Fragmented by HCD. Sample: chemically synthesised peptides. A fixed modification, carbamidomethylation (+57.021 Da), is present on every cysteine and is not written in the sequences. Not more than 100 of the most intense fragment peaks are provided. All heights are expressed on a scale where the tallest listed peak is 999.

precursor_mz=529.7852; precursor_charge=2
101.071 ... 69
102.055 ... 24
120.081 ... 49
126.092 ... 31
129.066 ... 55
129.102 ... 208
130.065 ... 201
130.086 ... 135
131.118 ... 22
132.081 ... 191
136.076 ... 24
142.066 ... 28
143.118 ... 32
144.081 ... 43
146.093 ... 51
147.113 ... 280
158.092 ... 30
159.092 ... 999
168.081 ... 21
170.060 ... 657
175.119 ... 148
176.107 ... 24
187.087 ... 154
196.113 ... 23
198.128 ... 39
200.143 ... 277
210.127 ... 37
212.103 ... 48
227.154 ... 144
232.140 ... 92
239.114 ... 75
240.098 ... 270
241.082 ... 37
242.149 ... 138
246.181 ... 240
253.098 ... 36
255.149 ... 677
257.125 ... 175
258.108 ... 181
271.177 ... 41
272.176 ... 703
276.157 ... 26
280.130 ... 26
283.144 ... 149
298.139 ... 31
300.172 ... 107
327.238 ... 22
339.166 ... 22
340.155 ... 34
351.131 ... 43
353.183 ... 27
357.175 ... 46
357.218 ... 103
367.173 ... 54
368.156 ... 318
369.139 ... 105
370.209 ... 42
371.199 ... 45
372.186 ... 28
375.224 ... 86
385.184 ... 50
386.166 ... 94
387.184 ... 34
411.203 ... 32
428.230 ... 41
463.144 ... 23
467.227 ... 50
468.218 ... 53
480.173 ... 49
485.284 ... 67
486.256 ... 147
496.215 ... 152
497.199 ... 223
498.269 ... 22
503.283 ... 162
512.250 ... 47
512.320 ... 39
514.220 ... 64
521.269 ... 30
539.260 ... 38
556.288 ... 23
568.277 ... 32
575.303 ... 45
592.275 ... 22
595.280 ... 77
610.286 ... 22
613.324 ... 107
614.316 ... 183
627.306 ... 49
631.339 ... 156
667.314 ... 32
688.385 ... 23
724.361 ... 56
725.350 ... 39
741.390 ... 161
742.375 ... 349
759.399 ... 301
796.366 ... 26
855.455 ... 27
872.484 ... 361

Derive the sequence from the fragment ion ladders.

Precursor record: m/z 529.7852 | charge 2+ | neutral mass 1057.556 Da.

Start at 19.018 (water plus a proton) and follow the y series from the C-terminus:
y1 147.113: +128.095 = K
y2 246.181: +99.068 = V
y3 375.224: +129.043 = E
y4 503.283: +128.059 = Q
y5 631.339: +128.056 = Q
y6 759.399: +128.060 = Q
y7 872.484: +113.085 = L/I
Taking the last y ion from MH+ leaves 186.08 = W

b ions: N-terminus first, starting mass one proton (1.007):
b2 300.172: +299.165 = a gap (could be L/I + W, in either order)
b3 428.230: +128.058 = Q
b4 556.288: +128.058 = Q

The assignment is WLQQQEVK, and calculation gives its mass as 1057.556 Da. Telling L from I takes more than these masses.

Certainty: firm
Fragment assignments:
ion	m/z
immonium W	159.092
a2	272.176
y7	872.484
y6-NH3	742.375
int. QQE-H2O	368.156
y6	759.399
y1	147.113
int. QE-H2O	240.098
y2	246.181
y1-H2O	129.102
y5-NH3	614.316
int. QE	258.108
int. QQ	257.125
y4	503.283
y6-H2O	741.390
y5	631.339
y4-NH3	486.256
int. LQ	242.149
y1-NH3	130.086
b2	300.172
y3-H2O	357.218
int. QQE	386.166
y3	375.224
immonium Q	101.071
int. QQQ	385.184
int. QEV	357.175
y6-H2O 2+	371.199
int. LQQ	370.209
b3	428.230
b4-NH3	539.260
b3-NH3	411.203
b5-NH3	667.314
precursor-NH3 2+	521.269
y7-NH3	855.455
b6-NH3	796.366
immonium E	102.055
b4	556.288
int. LQQQ	498.269
int. QEV-H2O	339.166